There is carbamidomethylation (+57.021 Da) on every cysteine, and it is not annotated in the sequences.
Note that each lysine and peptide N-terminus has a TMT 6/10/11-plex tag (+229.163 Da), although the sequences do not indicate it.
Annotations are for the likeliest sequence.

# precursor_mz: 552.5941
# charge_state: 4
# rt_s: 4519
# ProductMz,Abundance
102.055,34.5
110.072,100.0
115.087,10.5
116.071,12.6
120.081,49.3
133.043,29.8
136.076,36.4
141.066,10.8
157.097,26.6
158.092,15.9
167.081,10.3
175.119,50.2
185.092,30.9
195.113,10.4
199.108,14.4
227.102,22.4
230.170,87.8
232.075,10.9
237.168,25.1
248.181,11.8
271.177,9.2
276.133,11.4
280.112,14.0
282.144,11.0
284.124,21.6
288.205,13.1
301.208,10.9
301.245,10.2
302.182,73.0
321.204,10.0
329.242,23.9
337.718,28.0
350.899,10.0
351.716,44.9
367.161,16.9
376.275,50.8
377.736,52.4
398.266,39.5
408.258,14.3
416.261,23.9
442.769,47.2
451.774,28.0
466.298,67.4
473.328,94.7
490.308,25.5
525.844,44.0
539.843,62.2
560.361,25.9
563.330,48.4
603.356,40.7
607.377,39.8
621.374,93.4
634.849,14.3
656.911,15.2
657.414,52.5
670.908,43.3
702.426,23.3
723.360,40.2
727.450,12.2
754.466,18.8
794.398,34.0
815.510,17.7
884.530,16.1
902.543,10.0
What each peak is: 110.072 -> imm(H) | 473.328 -> y2 | 621.374 -> b7^2 | 230.170 -> tag ion | 539.843 -> b6^2 | 657.414 -> y4 | 377.736 -> y5^2 | 376.275 -> y1 | 670.908 -> b8^2 | 398.266 -> b3^2 | 136.076 -> imm(Y) | 560.361 -> y3 | 490.308 -> b5^2 | 237.168 -> y2^2 | 754.466 -> y5 | 727.450 -> b9^2 | 282.144 -> PPS internal | 301.208 -> b1
Leading candidate: AHKPSVYVLPPSPK - 0.99
PTMs: only the fixed ones; Intensity explained: 42%; Residues the ladder does not order: H2-K3, P4-S5
Likely co-fragmented peptide: VHHVLSPEGTEACFQLR/4 at m/z 553.04, with 175.119 -> y1 | 288.205 -> y2 | 416.261 -> y3 | 466.298 -> b2 | 563.330 -> y4 | 603.356 -> b3 | 702.426 -> b4 | 723.360 -> y5 | 794.398 -> y6 | 815.510 -> b5 | 902.543 -> b6

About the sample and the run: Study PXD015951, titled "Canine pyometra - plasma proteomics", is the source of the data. The sample was taken from Canis lupus familiaris. Enzymatic digestion was performed using trypsin. Spectra were acquired on Q Exactive Plus.